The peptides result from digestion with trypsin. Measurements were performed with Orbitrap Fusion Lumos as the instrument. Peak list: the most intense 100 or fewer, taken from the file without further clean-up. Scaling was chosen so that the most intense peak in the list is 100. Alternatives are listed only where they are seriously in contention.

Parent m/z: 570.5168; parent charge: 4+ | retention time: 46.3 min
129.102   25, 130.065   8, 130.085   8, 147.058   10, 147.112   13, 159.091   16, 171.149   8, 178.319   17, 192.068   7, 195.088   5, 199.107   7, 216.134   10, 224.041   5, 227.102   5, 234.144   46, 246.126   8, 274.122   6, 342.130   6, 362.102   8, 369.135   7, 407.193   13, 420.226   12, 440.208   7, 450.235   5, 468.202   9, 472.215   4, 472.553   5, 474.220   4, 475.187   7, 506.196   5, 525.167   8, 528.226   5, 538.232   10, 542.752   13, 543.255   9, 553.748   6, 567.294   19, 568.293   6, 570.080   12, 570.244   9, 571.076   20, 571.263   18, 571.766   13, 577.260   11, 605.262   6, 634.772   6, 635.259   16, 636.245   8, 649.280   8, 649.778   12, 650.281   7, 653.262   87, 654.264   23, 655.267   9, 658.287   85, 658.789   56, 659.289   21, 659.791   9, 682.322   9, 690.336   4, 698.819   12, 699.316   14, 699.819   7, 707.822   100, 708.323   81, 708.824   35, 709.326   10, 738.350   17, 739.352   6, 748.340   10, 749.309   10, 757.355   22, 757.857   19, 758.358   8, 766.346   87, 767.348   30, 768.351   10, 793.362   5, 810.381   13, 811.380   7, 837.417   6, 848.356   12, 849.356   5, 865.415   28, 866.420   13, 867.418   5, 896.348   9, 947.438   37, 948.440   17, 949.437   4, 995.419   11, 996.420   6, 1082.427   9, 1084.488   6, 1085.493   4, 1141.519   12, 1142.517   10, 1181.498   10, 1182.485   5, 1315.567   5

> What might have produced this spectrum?
KYDMDLVVC(pam)GHHQDFWSK (0.99)

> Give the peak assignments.
129.102 y1-H2O
130.085 y1-NH3
147.112 y1
159.091 W immonium
195.088 internal-GH
216.134 y2-H2O
234.144 y2
246.126 internal-VC(pam)-CO
274.122 internal-VC(pam)
362.102 internal-DMD
369.135 internal-C(pam)GH
407.193 b3
420.226 y3
468.202 internal-VC(pam)GH
472.215 y11^3+
472.553 y11^3+ iso1
474.220 y7^2+
475.187 internal-DMDL
506.196 internal-C(pam)GHH
525.167 internal-YDMD
538.232 b4
542.752 y8^2+
543.255 y8^2+ iso1
567.294 y4
568.293 y4 iso1
649.280 y10-H2O^2+
649.778 y10-NH3^2+
650.281 y10-NH3^2+ iso1
653.262 b5
654.264 b5 iso1
655.267 b5 iso2
658.287 y10^2+
658.789 y10^2+ iso1
659.289 y10^2+ iso2
659.791 y10^2+ iso3
682.322 y5
698.819 y11-H2O^2+
699.316 y11-H2O^2+ iso1
699.819 y11-H2O^2+ iso2
707.822 y11^2+
708.323 y11^2+ iso1
708.824 y11^2+ iso2
709.326 y11^2+ iso3
738.350 a6
739.352 a6 iso1
748.340 b6-H2O
757.355 y12^2+
757.857 y12^2+ iso1
758.358 y12^2+ iso2
766.346 b6
767.348 b6 iso1
768.351 b6 iso2
810.381 y6
811.380 y6 iso1
837.417 a7
865.415 b7
866.420 b7 iso1
867.418 b7 iso2
947.438 y7
948.440 y7 iso1
949.437 y7 iso2
1084.488 y8
1085.493 y8 iso1
1141.519 y9
1142.517 y9 iso1
1315.567 y10

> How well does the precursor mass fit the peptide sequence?
Theoretical m/z 570.5148; mass error +3.6 ppm.